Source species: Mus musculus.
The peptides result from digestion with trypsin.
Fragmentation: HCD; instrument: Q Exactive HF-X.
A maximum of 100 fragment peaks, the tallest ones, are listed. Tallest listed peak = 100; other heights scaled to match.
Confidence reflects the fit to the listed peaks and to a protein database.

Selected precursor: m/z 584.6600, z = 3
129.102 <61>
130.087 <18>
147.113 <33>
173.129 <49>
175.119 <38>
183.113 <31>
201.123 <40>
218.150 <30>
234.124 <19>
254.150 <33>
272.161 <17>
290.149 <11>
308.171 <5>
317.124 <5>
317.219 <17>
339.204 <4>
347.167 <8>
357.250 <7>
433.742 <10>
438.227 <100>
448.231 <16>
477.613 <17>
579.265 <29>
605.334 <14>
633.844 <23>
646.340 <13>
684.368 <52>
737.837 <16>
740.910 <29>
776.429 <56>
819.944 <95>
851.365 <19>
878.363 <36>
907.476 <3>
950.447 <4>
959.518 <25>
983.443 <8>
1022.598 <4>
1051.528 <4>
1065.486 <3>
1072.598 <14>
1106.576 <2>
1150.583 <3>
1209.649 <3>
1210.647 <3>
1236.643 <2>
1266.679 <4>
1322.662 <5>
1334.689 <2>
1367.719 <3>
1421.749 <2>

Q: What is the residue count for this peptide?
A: A total of 17 residues.

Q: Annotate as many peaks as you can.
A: 819.944 y16^2; 129.102 y1-H2O; 776.429 y15^2; 684.368 y13^2; 173.129 a2; 201.123 b2; 254.150 b3-H2O; 147.113 y1; 183.113 b2-H2O; 218.150 y2; 740.910 y14^2; 959.518 y9; 633.844 y12^2; 130.087 y1-NH3; 272.161 b3; 317.219 y3; 605.334 y11^2; 1072.598 y10; 646.340 y6; 308.171 int(GHL); 1266.679 y12; 1367.719 y13; 1210.647 y11 iso1; 1209.649 y11

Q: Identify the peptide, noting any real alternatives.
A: ISALTGHLANKEAEVAK
Match confidence: very high

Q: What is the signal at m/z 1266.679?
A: m/z: 1266.679 | Ion: y12 | Description: the last 12 residues (GHLANKEAEVAK), charge 1+

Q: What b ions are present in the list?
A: b2 and b3.

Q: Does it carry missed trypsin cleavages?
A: 1, located after K11.